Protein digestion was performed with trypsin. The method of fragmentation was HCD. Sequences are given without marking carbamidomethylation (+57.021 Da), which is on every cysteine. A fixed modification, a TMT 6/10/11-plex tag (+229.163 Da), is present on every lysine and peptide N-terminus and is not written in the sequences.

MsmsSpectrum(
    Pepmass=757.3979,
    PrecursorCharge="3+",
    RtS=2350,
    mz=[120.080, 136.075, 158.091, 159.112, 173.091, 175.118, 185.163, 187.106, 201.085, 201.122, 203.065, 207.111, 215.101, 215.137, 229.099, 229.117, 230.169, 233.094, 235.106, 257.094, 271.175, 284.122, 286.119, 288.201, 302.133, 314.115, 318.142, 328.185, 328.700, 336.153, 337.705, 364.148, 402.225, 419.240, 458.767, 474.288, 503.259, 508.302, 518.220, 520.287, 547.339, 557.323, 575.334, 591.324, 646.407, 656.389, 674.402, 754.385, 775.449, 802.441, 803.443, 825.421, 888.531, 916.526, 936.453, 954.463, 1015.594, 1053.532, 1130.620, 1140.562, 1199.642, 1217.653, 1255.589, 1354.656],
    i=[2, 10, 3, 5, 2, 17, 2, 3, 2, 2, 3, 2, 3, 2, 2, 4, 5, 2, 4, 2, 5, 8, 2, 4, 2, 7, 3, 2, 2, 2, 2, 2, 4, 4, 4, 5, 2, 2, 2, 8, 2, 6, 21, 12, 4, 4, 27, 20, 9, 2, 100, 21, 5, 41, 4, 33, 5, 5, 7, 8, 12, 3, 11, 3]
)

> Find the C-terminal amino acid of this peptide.
R, arginine.

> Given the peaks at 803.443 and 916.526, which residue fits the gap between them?
Peak-to-peak difference 113.083; matches leucine or isoleucine (L/I), residue mass 113.084.

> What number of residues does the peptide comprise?
It has 18 residues.

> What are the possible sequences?
PFTVEIVDSVEAYATMLR
P(correct): 99%

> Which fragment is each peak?
m/z 120.08: imm. F
m/z 136.08: imm. Y
m/z 158.09: y1-NH3
m/z 159.11: SV-CO internal
m/z 173.09: AT internal
m/z 175.12: y1
m/z 187.11: SV internal
m/z 201.09: EA internal
m/z 201.12: TV internal
m/z 203.07: DS internal
m/z 207.11: AY-CO internal
m/z 215.10: VD internal
m/z 229.12: VE internal
m/z 230.17: tag ion
m/z 233.09: TM internal
m/z 235.11: AY internal
m/z 271.18: y2-NH3
m/z 284.12: VDS-H2O internal
m/z 288.20: y2
m/z 302.13: VDS internal
m/z 318.14: YAT-H2O internal
m/z 328.19: IVD internal
m/z 336.15: YAT internal
m/z 364.15: EAY internal
m/z 419.24: y3
m/z 474.29: b2
m/z 503.26: y4-NH3
m/z 520.29: y4
m/z 547.34: a3
m/z 557.32: b3-H2O
m/z 575.33: b3
m/z 591.32: y5
m/z 646.41: a4
m/z 656.39: b4-H2O
m/z 674.40: b4
m/z 754.39: y6
m/z 775.45: a5
m/z 803.44: b5
m/z 825.42: y7
m/z 888.53: a6
m/z 916.53: b6
m/z 936.45: y8-H2O
m/z 954.46: y8
m/z 1015.59: b7
m/z 1053.53: y9
m/z 1130.62: b8
m/z 1140.56: y10
m/z 1199.64: b9-H2O
m/z 1217.65: b9
m/z 1255.59: y11
m/z 1354.66: y12

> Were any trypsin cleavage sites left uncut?
No missed sites.